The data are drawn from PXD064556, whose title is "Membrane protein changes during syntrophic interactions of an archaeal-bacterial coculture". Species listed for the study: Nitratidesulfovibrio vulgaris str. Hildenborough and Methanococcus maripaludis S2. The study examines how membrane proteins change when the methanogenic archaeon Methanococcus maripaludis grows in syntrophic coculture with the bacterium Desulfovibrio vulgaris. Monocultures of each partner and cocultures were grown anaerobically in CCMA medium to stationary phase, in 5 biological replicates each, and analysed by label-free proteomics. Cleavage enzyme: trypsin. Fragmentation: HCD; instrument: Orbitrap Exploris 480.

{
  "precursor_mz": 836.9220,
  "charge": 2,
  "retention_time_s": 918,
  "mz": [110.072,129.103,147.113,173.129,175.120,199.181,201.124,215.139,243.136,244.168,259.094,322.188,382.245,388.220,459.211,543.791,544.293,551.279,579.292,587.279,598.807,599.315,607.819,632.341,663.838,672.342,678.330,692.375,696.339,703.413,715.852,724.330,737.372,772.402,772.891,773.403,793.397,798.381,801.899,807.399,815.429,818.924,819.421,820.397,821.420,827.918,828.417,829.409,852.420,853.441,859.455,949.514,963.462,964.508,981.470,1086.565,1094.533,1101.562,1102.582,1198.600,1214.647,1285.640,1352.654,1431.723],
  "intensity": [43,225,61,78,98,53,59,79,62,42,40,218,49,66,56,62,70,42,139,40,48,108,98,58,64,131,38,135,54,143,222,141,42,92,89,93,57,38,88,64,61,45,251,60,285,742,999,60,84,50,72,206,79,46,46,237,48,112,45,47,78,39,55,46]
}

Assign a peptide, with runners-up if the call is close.
ELSEQHKELGAEFR
Confidence: 0.99

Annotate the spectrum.
immonium H at 110.072; int LS-CO at 173.129; y1 at 175.120; int LS at 201.124; a2 at 215.139; b2 at 243.136; y2 at 322.188; b4 at 459.211; y9²⁺ at 543.791; y9²⁺ iso1 at 544.293; y5 at 579.292; y10²⁺ at 607.819; y11²⁺ at 672.342; y6 at 692.375; a6 at 696.339; y12²⁺ at 715.852; b6 at 724.330; y13²⁺ at 772.402; y7 at 821.420; prec-H2O²⁺ at 827.918; prec-NH3²⁺ at 828.417; b7 at 852.420; y8 at 949.514; b8-H2O at 963.462; b8 at 981.470; y9 at 1086.565